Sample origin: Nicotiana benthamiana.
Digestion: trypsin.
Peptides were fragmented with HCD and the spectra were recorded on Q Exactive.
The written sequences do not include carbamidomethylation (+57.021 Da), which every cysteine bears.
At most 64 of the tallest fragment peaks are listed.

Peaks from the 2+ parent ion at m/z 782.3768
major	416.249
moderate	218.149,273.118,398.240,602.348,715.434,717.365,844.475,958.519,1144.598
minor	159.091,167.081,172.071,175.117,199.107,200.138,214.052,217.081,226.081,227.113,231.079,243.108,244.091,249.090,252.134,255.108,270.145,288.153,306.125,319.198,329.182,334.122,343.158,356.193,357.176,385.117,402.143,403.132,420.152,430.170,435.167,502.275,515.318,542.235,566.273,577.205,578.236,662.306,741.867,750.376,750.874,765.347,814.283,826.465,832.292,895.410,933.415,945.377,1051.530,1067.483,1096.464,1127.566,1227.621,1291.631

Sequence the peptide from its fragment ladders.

Given a precursor m/z of 782.3768 and a charge of 2+, the neutral mass equals 1562.739 Da.

Reading the y ions from the C-terminus, with water plus a proton (19.018) as the start:
y2 218.149: +199.131 = tentatively A + K, order unknown
y3 319.198: +101.049 = T
y4 416.249: +97.051 = P
y5 515.318: +99.069 = V
y6 602.348: +87.030 = S
y7 715.434: +113.086 = L/I
y8 844.475: +129.041 = E
y9 958.519: +114.044 = N
y10 1144.598: +186.079 = W
y11 1291.631: +147.033 = M(+15.99)
From: last y ion; to: whole peptide (MH+); difference: 272.12 = residues left unassigned

The b ladder begins at 1.007 (a proton) and is read from the N-terminus:
b2 172.071: +171.064 = tentatively G + N, order unknown
b3 273.118: +101.047 = T
b4 420.152: +147.034 = M(+15.99)

Sequence with mass gaps: (171.064 Da)TM(ox)WNELSVPT(199.131 Da). Any L could be I.

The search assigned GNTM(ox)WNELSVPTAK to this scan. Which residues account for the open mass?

- GN: calculated 171.064, observed 171.064
- AK: calculated 199.132, observed 199.131
The peptide's calculated mass is 1562.740 Da.

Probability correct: 0.99
What each peak is: 159.091 (W immonium) | 172.071 (b_2) | 199.107 (int(PT)) | 200.138 (y_2-H2O) | 218.149 (y_2) | 226.081 (int(NE-H2O)) | 231.079 (int(TM(ox)-H2O)) | 244.091 (int(NE)) | 249.090 (int(TM(ox))) | 252.134 (int(PTA-H2O)) | 255.108 (b_3-H2O) | 270.145 (int(PTA)) | 273.118 (b_3) | 306.125 (int(M(ox)W-CO)) | 319.198 (y_3) | 334.122 (int(M(ox)W)) | 357.176 (int(NEL)) | 398.240 (y_4-H2O) | 402.143 (b_4-H2O) | 403.132 (b_4-NH3) | 416.249 (y_4) | 420.152 (b_4) | 430.170 (int(WNE)) | 435.167 (int(TM(ox)W)) | 515.318 (y_5) | 542.235 (b_5-CH4SO) | 577.205 (int(M(ox)WNE)) | 602.348 (y_6) | 715.434 (y_7) | 750.376 (precursor-CH4SO^2) | 750.874 (precursor-CH4SO^2+i) | 826.465 (y_8-H2O) | 832.292 (b_7-NH3) | 844.475 (y_8) | 945.377 (b_8-NH3) | 958.519 (y_9) | 1127.566 (y_10-NH3) | 1144.598 (y_10) | 1291.631 (y_11)